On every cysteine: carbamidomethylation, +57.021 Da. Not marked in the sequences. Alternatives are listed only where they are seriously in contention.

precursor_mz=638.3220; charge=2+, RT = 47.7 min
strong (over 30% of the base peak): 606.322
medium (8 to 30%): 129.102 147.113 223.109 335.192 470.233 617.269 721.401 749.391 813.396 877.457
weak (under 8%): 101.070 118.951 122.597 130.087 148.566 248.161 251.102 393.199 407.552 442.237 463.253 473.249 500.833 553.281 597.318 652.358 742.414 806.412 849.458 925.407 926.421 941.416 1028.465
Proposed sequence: (fo)-RGLDM(ox)PVQSTK (prob. 80%)
Observed mass: 1274.629 Da
Peak labels: 101.070 Imm-Q, 129.102 y1-H2O, 130.087 y1-NH3, 147.113 y1, 248.161 y2, 335.192 y3, 463.253 y4, 470.233 b4, 606.322 precursor-CH4SO 2+, 617.269 b5, 742.414 y7-CH4SO, 749.391 b7-CH4SO, 806.412 y7, 813.396 b7, 877.457 b8-CH4SO, 1028.465 b9

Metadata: Sample origin: Saccharomyces cerevisiae. Recorded for this sample: material: mitochondria. Digestion of the proteins employed trypsin. Measurements were performed with Orbitrap Exploris 480 as the instrument.